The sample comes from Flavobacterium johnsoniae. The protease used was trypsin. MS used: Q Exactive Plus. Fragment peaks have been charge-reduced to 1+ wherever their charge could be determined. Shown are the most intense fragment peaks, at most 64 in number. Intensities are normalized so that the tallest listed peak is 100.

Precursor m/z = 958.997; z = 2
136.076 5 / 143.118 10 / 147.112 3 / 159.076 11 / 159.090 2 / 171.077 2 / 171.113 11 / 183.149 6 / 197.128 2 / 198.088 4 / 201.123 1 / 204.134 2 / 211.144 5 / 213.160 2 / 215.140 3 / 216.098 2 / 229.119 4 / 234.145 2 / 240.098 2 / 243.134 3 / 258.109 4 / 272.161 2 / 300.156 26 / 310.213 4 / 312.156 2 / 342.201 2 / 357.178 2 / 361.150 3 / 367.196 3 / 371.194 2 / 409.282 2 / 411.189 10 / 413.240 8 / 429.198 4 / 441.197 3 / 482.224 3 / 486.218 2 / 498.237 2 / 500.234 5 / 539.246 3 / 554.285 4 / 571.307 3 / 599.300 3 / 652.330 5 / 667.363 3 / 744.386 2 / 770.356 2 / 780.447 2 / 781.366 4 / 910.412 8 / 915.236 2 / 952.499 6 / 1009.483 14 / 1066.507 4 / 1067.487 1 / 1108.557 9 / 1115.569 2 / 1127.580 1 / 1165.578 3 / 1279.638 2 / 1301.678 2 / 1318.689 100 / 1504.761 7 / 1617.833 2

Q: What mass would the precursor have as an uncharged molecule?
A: That works out to 1915.979 Da: (m/z − 1.00728) × 2.

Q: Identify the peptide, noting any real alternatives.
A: AVELE(cam)PLVVEELGDYGK (probable)

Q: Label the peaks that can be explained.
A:
147.112: y1
204.134: y2
367.196: y3
482.224: y4
539.246: y5
652.330: y6
781.366: y7
910.412: y8
1009.483: y9
1108.557: y10
1318.689: y12
1504.761: y13
1617.833: y14
171.113: b2
300.156: b3
413.240: b4
599.300: b5
143.118: a2
272.161: a3
571.307: a5
183.149: int. PL-CO
201.123: int. VE-CO
211.144: int. PL
213.160: int. LV
215.140: int. EL-CO
229.119: int. VE
243.134: int. EL
310.213: int. PLV
342.201: int. VEL
409.282: int. PLVV
411.189: int. ELE(cam)-H2O
429.198: int. ELE(cam)
667.363: int. PLVVEE
136.076: imm. Y

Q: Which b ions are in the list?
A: b2, b3, b4 and b5.

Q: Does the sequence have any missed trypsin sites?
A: Count: 0.

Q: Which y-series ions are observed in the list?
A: y1, y2, y3, y4, y5, y6, y7, y8, y9, y10, y12, y13 and y14.

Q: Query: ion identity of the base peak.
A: m/z 1318.689 is y12: the last 12 residues (PLVVEELGDYGK), charge 1+.